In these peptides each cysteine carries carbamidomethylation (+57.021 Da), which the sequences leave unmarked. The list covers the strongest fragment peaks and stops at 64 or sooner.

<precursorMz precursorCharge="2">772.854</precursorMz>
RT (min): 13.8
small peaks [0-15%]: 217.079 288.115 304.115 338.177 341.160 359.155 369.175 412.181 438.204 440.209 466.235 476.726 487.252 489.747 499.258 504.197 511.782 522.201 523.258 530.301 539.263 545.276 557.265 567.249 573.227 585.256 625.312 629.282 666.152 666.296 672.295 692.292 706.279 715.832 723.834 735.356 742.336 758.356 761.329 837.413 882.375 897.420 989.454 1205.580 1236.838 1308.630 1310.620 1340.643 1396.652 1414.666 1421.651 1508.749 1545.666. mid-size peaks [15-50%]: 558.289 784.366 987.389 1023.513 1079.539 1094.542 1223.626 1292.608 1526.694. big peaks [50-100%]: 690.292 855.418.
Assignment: KAEGTAPEAPAAESES
Estimated confidence: 90%
Mods: none | Backbone bonds with an ion: 7 of 15 | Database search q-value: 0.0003 | Protein match: Large ribosomal subunit protein bL17 (rplQ, A5FN14) | Protein positions: 142-157 | Specificity: one end was not made by the enzyme
Fragment assignments: 522.201 [y5]; 690.292 [y7]; 761.329 [y8]; 487.252 [b5]; 558.289 [b6]; 855.418 [b9]; 1023.513 [b11]; 1094.542 [b12]; 1310.620 [b14]; 217.079 [y2-H2O]; 304.115 [y3-H2O]; 504.197 [y5-H2O]; 369.175 [b4-NH3]; 837.413 [b9-H2O]; 539.263 [b12-NH3++]; 1205.580 [b13-H2O]; 1292.608 [b14-H2O]; 1421.651 [b15-H2O]; 359.155 [AEGT internal]

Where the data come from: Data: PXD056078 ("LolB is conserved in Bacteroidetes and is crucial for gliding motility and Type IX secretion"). Species of origin: Flavobacterium johnsoniae. Digestion was done with trypsin. Tandem mass spectra were obtained on timsTOF Pro.